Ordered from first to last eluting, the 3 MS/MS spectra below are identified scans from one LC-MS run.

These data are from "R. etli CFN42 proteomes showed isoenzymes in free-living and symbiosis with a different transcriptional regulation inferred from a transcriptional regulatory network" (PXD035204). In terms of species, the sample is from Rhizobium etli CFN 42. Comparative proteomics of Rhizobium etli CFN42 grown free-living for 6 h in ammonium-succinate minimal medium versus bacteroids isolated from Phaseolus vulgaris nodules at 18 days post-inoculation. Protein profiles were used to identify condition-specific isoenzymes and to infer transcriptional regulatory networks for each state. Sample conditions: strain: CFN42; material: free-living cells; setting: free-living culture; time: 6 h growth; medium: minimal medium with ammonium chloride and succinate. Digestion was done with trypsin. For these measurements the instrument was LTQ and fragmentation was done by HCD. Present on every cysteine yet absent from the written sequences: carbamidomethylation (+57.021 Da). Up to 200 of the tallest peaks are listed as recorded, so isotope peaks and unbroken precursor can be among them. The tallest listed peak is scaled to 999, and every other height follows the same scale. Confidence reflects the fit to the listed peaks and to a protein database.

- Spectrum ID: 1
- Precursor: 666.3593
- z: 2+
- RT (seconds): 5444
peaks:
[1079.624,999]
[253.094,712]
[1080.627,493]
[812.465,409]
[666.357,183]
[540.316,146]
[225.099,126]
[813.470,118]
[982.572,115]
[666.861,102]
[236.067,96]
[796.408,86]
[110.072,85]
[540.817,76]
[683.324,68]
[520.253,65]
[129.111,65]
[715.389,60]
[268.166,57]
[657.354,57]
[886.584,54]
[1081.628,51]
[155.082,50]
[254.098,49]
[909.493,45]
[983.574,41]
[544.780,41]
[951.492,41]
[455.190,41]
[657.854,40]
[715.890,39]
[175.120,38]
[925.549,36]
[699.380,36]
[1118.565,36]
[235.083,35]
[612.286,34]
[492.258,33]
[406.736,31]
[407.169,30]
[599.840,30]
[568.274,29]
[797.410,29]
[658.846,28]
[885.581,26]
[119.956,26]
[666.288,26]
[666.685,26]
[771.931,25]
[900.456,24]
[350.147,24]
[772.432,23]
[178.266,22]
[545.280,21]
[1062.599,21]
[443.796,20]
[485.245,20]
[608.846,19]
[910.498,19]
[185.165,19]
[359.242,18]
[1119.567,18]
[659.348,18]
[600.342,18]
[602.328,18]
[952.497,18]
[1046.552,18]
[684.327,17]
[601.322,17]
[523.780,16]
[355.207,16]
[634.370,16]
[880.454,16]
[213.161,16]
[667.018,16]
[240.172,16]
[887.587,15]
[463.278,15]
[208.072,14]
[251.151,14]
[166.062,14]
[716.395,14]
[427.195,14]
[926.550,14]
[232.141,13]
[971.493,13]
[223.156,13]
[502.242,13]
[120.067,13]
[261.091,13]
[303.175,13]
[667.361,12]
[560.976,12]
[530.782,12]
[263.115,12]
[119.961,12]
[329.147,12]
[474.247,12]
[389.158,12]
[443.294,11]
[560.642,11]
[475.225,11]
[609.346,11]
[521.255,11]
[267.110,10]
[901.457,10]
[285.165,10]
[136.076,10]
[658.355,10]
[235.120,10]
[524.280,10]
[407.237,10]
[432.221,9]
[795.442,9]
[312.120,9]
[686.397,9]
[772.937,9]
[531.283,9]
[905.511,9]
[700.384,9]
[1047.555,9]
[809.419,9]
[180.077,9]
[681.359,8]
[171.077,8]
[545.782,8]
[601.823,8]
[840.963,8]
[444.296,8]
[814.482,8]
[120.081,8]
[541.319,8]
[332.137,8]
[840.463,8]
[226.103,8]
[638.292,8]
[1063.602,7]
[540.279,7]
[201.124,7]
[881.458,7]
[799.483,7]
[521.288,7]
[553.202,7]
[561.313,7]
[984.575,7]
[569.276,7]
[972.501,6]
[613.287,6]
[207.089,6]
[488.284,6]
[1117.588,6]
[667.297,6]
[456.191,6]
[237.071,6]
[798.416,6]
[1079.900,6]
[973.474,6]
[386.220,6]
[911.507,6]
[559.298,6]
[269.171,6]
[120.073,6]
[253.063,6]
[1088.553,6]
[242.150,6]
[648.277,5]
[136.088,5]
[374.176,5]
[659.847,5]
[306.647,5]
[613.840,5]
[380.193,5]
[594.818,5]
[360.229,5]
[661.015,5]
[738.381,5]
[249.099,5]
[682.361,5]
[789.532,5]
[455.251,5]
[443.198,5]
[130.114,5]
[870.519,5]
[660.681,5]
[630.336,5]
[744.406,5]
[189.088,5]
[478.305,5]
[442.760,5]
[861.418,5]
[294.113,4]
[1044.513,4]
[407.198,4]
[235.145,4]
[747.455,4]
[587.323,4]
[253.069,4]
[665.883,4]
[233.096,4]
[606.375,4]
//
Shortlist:
* DHPGLPLNEAIR (0.99)
Molecular formula: C58H94N18O18
Explained intensity: 68%
Measured neutral mass: 1330.704 Da
Order taken from the database: P6-L7
Annotated peaks: 110.07 -> imm(H), 155.08 -> int PG, 175.12 -> y1, 225.10 -> a2, 226.10 -> a2+i, 235.08 -> b2-H2O, 235.12 -> int HP, 253.09 -> b2, 254.10 -> b2+i, 268.17 -> int PGL, 269.17 -> int PGL+i, 332.14 -> b3-H2O, 350.15 -> b3, 359.24 -> y3, 389.16 -> b4-H2O, 406.74 -> y7^2, 407.17 -> b4, 407.24 -> y7^2+i, 463.28 -> y8^2, 478.31 -> int PGLPL, 488.28 -> y4, 492.26 -> a5, 502.24 -> b5-H2O, 520.25 -> b5, 521.26 -> b5+i, 540.32 -> y10^2, 540.82 -> y10^2+i, 541.32 -> y10^2+2i, 599.84 -> y11-H2O^2, 600.34 -> y11-H2O^2+i, 602.33 -> y5, 608.85 -> y11^2, 609.35 -> y11^2+i, 657.35 -> precursor-H2O^2, 657.85 -> precursor-H2O^2+i, 658.36 -> precursor-H2O^2+2i, 666.36 -> precursor^2, 666.86 -> precursor^2+i, 667.36 -> precursor^2+2i, 795.44 -> y7-NH3, 812.47 -> y7, 813.47 -> y7+i, 925.55 -> y8, 926.55 -> y8+i, 973.47 -> b9, 982.57 -> y9, 983.57 -> y9+i, 984.58 -> y9+2i, 1044.51 -> b10, 1062.60 -> y10-NH3, 1063.60 -> y10-NH3+i, 1079.62 -> y10, 1080.63 -> y10+i, 1081.63 -> y10+2i
Probable co-eluting peptide: IVFASNPAVGAER (2+), giving 213.16 -> b2, 360.23 -> b3, 432.22 -> y4, 699.38 -> y7, 900.46 -> y9, 971.49 -> y10, 1118.57 -> y11

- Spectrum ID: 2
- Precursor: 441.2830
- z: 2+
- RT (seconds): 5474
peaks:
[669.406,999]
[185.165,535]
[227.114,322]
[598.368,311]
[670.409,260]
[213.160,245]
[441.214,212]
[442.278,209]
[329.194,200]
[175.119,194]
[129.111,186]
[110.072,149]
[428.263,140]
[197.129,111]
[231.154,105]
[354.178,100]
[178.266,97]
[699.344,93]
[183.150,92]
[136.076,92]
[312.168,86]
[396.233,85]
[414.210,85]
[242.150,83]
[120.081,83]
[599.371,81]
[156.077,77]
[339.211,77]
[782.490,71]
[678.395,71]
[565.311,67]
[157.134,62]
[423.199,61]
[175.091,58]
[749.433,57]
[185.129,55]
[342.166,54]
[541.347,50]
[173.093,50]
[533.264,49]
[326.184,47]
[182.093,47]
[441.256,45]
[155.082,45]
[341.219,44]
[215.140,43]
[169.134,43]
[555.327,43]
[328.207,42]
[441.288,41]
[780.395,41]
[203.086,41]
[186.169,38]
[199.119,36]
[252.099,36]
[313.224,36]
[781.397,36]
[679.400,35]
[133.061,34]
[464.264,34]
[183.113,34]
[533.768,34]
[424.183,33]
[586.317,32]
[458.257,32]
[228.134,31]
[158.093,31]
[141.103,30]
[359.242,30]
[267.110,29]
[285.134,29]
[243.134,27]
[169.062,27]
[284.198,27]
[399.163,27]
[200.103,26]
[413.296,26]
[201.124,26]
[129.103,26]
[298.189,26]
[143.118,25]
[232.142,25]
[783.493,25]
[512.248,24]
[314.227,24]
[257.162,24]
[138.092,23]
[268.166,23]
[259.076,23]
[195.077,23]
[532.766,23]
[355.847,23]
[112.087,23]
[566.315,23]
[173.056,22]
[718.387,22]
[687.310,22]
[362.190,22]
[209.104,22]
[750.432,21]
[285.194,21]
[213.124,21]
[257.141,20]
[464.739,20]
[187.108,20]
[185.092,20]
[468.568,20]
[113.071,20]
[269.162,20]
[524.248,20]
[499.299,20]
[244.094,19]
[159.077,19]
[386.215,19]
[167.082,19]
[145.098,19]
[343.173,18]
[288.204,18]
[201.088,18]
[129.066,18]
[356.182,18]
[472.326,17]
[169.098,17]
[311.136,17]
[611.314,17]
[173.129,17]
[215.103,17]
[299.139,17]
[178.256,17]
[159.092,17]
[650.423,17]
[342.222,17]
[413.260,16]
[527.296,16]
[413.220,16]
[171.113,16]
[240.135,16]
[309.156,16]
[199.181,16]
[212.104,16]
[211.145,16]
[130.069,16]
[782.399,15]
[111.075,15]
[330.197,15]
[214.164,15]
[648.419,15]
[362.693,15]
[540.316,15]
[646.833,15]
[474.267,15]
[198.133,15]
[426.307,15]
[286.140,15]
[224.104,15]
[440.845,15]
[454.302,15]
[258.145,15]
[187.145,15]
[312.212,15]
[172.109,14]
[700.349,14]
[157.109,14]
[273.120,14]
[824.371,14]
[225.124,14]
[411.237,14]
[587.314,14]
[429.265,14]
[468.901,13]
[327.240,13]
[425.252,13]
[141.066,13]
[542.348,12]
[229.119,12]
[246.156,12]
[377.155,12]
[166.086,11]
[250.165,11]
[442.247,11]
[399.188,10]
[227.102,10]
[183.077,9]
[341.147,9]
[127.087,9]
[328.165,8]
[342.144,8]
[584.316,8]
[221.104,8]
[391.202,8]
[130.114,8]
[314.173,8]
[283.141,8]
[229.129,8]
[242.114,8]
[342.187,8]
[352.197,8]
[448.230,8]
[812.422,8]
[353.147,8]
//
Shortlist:
* VLAGLVPGR (0.99)
Molecular formula: C40H72N12O10
Explained intensity: 43%
Measured neutral mass: 880.551 Da
Order taken from the database: none
Annotated peaks: 112.09 -> imm(R-NH3), 127.09 -> int PG-CO, 129.07 -> int AG, 143.12 -> int GL-CO, 155.08 -> int PG, 157.11 -> y1-H2O, 157.13 -> int LA-CO, 158.09 -> y1-NH3, 169.13 -> int VP-CO, 171.11 -> int GL, 175.12 -> y1, 185.13 -> int LA, 185.17 -> a2, 186.17 -> a2+i, 197.13 -> int VP, 198.13 -> int VP+i, 213.16 -> b2, 214.16 -> b2+i, 232.14 -> y2, 242.15 -> int LAG, 284.20 -> b3, 312.17 -> y3-NH3, 313.22 -> a4, 329.19 -> y3, 330.20 -> y3+i, 341.22 -> b4, 411.24 -> y4-NH3, 426.31 -> a5, 428.26 -> y4, 429.27 -> y4+i, 454.30 -> b5, 541.35 -> y5, 542.35 -> y5+i, 598.37 -> y6, 599.37 -> y6+i, 650.42 -> b7, 669.41 -> y7, 670.41 -> y7+i, 782.49 -> y8, 783.49 -> y8+i

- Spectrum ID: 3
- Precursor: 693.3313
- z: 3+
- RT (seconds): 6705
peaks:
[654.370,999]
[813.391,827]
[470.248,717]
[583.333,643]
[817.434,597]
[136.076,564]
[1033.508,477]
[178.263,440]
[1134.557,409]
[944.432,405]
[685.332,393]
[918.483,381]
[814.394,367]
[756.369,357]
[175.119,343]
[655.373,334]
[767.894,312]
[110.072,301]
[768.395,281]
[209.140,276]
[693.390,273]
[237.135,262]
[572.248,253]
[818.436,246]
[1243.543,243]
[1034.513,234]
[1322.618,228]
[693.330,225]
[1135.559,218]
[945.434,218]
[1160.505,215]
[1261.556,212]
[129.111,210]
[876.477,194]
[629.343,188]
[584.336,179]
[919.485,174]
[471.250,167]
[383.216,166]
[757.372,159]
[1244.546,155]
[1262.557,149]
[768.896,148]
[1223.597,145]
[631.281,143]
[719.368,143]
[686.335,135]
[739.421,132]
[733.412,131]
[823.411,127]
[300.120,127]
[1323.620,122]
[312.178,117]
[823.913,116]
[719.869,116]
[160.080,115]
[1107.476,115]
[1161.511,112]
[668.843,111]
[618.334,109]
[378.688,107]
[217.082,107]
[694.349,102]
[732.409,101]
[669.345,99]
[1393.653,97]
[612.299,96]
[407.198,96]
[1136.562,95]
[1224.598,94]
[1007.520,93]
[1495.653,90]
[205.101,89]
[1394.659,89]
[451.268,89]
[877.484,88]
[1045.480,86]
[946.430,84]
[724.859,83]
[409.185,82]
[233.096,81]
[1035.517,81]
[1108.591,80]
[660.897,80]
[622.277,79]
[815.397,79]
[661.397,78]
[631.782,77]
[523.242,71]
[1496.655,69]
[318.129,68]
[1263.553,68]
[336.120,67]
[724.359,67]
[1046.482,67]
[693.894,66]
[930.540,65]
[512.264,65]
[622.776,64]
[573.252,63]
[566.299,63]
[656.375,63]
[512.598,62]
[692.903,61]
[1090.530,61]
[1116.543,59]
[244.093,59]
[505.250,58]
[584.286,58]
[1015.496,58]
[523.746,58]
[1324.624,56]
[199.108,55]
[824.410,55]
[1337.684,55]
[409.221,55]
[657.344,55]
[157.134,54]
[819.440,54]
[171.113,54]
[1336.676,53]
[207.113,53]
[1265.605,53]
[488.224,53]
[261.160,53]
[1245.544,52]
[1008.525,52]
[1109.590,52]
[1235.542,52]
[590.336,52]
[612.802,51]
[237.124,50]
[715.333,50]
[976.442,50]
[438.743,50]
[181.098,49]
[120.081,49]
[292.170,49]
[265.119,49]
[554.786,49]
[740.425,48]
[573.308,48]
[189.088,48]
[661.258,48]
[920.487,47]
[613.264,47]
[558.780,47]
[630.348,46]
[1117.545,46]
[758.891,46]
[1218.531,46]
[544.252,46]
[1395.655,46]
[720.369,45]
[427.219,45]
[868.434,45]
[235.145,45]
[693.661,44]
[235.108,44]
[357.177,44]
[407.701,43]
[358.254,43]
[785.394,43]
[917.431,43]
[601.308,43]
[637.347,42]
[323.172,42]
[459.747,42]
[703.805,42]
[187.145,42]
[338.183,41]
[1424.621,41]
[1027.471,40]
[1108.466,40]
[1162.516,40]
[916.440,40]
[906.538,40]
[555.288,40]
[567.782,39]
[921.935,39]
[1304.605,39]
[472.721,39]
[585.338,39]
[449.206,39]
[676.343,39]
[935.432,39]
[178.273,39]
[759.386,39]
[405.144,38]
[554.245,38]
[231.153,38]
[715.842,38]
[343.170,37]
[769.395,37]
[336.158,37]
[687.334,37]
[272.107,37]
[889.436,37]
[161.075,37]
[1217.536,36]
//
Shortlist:
* HVGDYLAGMTDTYAISAHR (0.99)
Molecular formula: C90H136N26O29S
Explained intensity: 68%
Measured neutral mass: 2076.972 Da
Order taken from the database: H1-V2, G3-D4
Annotated peaks: 110.07 -> imm(H), 136.08 -> imm(Y), 175.12 -> y1, 189.09 -> int TD-CO, 205.10 -> int MT-CO, 207.11 -> int YA-CO, 209.14 -> a2, 217.08 -> int TD, 233.10 -> int MT, 235.11 -> int YA, 237.12 -> int TY-CO, 237.14 -> b2, 265.12 -> int TY, 292.17 -> y5^2, 300.12 -> int TDT-H2O, 312.18 -> y2, 318.13 -> int TDT, 336.12 -> int GDY, 336.16 -> int TYA, 343.17 -> b6^2, 378.69 -> b7^2, 383.22 -> y3, 405.14 -> int GMTD, 407.20 -> b8^2, 407.70 -> b8^2+i, 409.19 -> b4, 409.22 -> y7^2, 449.21 -> int GDYL, 459.75 -> y8^2, 470.25 -> y4, 471.25 -> y4+i, 472.72 -> b9^2, 523.24 -> b10^2, 523.75 -> b10^2+i, 544.25 -> a5, 558.78 -> y10-H2O^2, 567.78 -> y10^2, 572.25 -> b5, 573.25 -> b5+i, 583.33 -> y5, 584.34 -> y5+i, 585.34 -> y5+2i, 622.28 -> b12-H2O^2, 622.78 -> b12-H2O^2+i, 631.28 -> b12^2, 631.78 -> b12^2+i, 637.35 -> y6-NH3, 654.37 -> y6, 655.37 -> y6+i, 656.38 -> y6+2i, 685.33 -> b6, 686.34 -> b6+i, 687.33 -> b6+2i, 693.33 -> precursor^3, 693.66 -> precursor^3+i, 703.81 -> b13-H2O^2, 756.37 -> b7, 757.37 -> b7+i, 785.39 -> a8, 813.39 -> b8, 814.39 -> b8+i, 815.40 -> b8+2i, 817.43 -> y7, 818.44 -> y7+i, 819.44 -> y7+2i, 916.44 -> a9, 918.48 -> y8, 919.49 -> y8+i, 920.49 -> y8+2i, 944.43 -> b9, 945.43 -> b9+i, 946.43 -> b9+2i, 1015.50 -> y9-H2O, 1027.47 -> b10-H2O, 1033.51 -> y9, 1034.51 -> y9+i, 1035.52 -> y9+2i, 1045.48 -> b10, 1046.48 -> b10+i, 1116.54 -> y10-H2O, 1117.55 -> y10-H2O+i, 1134.56 -> y10, 1135.56 -> y10+i, 1136.56 -> y10+2i, 1160.51 -> b11, 1161.51 -> b11+i, 1162.52 -> b11+2i, 1243.54 -> b12-H2O, 1244.55 -> b12-H2O+i, 1245.54 -> b12-H2O+2i, 1261.56 -> b12, 1262.56 -> b12+i, 1263.55 -> b12+2i, 1265.61 -> y11, 1304.61 -> y12-H2O, 1322.62 -> y12, 1323.62 -> y12+i, 1324.62 -> y12+2i, 1393.65 -> y13, 1394.66 -> y13+i, 1395.66 -> y13+2i, 1424.62 -> b13, 1495.65 -> b14, 1496.66 -> b14+i